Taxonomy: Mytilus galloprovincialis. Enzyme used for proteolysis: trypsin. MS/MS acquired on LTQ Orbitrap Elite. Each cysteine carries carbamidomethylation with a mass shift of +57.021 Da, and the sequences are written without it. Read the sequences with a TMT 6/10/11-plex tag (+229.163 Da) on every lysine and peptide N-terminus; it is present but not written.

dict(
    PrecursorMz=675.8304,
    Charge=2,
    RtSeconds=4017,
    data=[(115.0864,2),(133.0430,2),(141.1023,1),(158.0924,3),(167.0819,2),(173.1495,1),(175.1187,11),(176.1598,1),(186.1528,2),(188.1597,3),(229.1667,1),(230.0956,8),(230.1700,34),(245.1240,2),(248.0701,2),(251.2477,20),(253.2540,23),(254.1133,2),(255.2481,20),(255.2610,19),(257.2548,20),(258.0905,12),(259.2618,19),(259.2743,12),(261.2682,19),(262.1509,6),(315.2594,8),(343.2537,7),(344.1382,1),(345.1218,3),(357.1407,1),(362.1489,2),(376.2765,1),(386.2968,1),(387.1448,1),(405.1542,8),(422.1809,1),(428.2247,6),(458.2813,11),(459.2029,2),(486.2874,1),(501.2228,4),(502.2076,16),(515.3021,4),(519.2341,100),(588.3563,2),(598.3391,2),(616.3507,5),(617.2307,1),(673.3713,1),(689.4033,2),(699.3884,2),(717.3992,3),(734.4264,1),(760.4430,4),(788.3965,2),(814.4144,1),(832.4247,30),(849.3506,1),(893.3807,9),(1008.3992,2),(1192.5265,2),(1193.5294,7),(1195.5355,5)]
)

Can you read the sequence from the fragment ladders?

Precursor: m/z 675.8304; charge: 2+; neutral mass: 1349.646 Da.

Starting from water plus a proton (19.018), the y series reads from the C-terminus:
y1 175.1187: +156.1009 = R
y2 262.1509: +87.0322 = S
y3 422.1809: +160.0300 = C(+57.02)
y4 519.2341: +97.0532 = P
y(n) 893.3807: +374.1466 = a gap of unknown composition
y(n) 1008.3992: +115.0185 = D
Subtracting the last y ion from MH+: 342.25 = L/I with the terminal +229.16

Here is the b series, read from the N-terminus and starting from a proton (1.007):
b1 343.2537: +342.2464 = L/I with the terminal +229.16
b2 458.2813: +115.0276 = D
b3 515.3021: +57.0208 = G
b4 616.3507: +101.0486 = T
b5 717.3992: +101.0485 = T
b6 832.4247: +115.0255 = D

Assigned peptide IDGTTDPCSR, theoretical mass 1349.645 Da. The mass differences alone cannot distinguish L from I.

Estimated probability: 99%
Ion assignments: 175.12 -> y1, 262.15 -> y2, 422.18 -> y3, 519.23 -> y4, 893.38 -> y8, 1008.40 -> y9, 343.25 -> b1, 458.28 -> b2, 515.30 -> b3, 616.35 -> b4, 717.40 -> b5, 832.42 -> b6, 158.09 -> y1-NH3, 245.12 -> y2-NH3, 405.15 -> y3-NH3, 501.22 -> y4-H2O, 502.21 -> y4-NH3, 617.23 -> y5-NH3, 598.34 -> b4-H2O, 699.39 -> b5-H2O, 814.41 -> b6-H2O, 315.26 -> a1, 588.36 -> a4, 689.40 -> a5, 230.10 -> internal PC-CO, 248.07 -> internal CS, 258.09 -> internal PC, 345.12 -> internal PCS, 133.04 -> immonium C(cam), 230.17 -> cleaved tag